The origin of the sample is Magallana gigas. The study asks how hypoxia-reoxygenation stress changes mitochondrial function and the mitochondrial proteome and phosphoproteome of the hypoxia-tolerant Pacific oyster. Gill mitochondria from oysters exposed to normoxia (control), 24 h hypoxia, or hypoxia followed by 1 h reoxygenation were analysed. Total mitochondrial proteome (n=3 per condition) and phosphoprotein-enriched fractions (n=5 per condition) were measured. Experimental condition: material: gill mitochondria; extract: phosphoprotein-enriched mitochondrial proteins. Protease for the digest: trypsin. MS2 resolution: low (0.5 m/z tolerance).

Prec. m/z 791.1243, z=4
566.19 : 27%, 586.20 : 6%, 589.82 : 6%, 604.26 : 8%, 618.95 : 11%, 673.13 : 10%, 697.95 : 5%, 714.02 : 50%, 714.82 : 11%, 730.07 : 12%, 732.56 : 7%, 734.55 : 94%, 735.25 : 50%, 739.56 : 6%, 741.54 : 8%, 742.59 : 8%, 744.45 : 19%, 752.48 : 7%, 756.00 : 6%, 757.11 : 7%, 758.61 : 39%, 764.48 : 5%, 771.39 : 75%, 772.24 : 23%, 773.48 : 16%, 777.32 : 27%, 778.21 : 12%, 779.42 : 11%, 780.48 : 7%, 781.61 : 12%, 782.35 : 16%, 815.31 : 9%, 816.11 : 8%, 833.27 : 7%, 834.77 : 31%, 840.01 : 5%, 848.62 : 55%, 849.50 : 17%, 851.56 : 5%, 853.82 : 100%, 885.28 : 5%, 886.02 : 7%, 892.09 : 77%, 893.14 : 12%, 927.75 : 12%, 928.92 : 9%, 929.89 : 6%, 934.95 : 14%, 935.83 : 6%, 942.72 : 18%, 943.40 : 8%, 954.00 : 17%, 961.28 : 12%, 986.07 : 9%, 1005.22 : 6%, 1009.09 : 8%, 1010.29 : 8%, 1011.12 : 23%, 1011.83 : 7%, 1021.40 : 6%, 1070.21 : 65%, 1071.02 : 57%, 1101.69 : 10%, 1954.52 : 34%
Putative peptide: MGGGGEDGGDQPSYSAPAFSQRPQVIGRPSR
Probability correct: 0.90
Also possible: none in contention
Modifications: none | Theoretical neutral mass: 3160.4745 Da | Precursor error: -2.0 ppm | Matched intensity: 32% | Cleavages seen: 12 of 30 | Measured neutral mass: 3160.468 Da | Stretches of unproven order: G5-D7, G9-D10, P12-S13, F19-R31
Ion assignments:
566.19 : 27% y15 3+, 586.20 : 6% b7-H2O, 589.82 : 6% y16 3+, 604.26 : 8% b7, 618.95 : 11% y17 3+, 673.13 : 10% y18 3+, 697.95 : 5% unassigned, 714.02 : 50% unassigned, 714.82 : 11% unassigned, 730.07 : 12% unassigned, 732.56 : 7% unassigned, 734.55 : 94% unassigned, 735.25 : 50% unassigned, 739.56 : 6% unassigned, 741.54 : 8% unassigned, 742.59 : 8% unassigned, 744.45 : 19% unassigned, 752.48 : 7% unassigned, 756.00 : 6% unassigned, 757.11 : 7% unassigned, 758.61 : 39% unassigned, 764.48 : 5% y13 2+, 771.39 : 75% unassigned, 772.24 : 23% unassigned, 773.48 : 16% unassigned, 777.32 : 27% y21 3+, 778.21 : 12% unassigned, 779.42 : 11% unassigned, 780.48 : 7% unassigned, 781.61 : 12% unassigned, 782.35 : 16% b17 2+, 815.31 : 9% b10-H2O, 816.11 : 8% unassigned, 833.27 : 7% b10, 834.77 : 31% y23 3+, 840.01 : 5% unassigned, 848.62 : 55% y15 2+, 849.50 : 17% unassigned, 851.56 : 5% unassigned, 853.82 : 100% y24 3+, 885.28 : 5% unassigned, 886.02 : 7% unassigned, 892.09 : 77% unassigned, 893.14 : 12% unassigned, 927.75 : 12% y17 2+, 928.92 : 9% unassigned, 929.89 : 6% unassigned, 934.95 : 14% b20 2+ or y26 3+, 935.83 : 6% unassigned, 942.72 : 18% unassigned, 943.40 : 8% b11-H2O, 954.00 : 17% y27 3+, 961.28 : 12% b11, 986.07 : 9% unassigned, 1005.22 : 6% unassigned, 1009.09 : 8% y18 2+, 1010.29 : 8% unassigned, 1011.12 : 23% y30 3+, 1011.83 : 7% unassigned, 1021.40 : 6% unassigned, 1070.21 : 65% unassigned, 1071.02 : 57% unassigned, 1101.69 : 10% unassigned, 1954.52 : 34% unassigned